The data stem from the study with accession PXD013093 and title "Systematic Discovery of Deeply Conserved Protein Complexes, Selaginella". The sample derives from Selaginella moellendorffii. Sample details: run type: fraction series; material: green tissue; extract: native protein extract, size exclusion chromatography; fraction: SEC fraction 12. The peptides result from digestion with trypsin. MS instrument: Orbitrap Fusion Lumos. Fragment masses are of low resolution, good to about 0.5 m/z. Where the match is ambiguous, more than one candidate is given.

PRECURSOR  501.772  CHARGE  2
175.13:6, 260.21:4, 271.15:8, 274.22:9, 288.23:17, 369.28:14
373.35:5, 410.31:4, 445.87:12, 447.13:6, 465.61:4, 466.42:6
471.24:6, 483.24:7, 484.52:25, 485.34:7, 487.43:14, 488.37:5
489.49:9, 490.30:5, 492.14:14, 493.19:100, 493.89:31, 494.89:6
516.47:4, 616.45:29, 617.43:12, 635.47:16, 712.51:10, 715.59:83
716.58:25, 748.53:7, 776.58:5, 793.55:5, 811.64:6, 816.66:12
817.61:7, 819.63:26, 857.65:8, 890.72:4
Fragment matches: 175.13 y1 +R, 274.22 y2 +V, 373.35 y3 +V, 487.43 y4 +N, 616.45 y5 +E, 715.59 y6 +V, 816.66 y7 +T, 288.23 b2 +WT, 516.47 b4 +VE, 369.28 b3-H2O, 712.51 b6-NH3, 811.64 b7-NH3, 260.21 a2, 493.19 precursor-H2O^2, 617.43 y5 iso1, 716.58 y6 iso1, 817.61 y7 iso1
Candidate: WTVENVVR
How sure: very high, 99%
Modifications: none
Calculated monoisotopic mass: 1001.5294 Da
Bond coverage: 7 of 7
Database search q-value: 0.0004
Protein: UspA domain-containing protein (SELMODRAFT_155902, D8RRV6)
Organism: Selaginella moellendorffii
Order taken from the database: none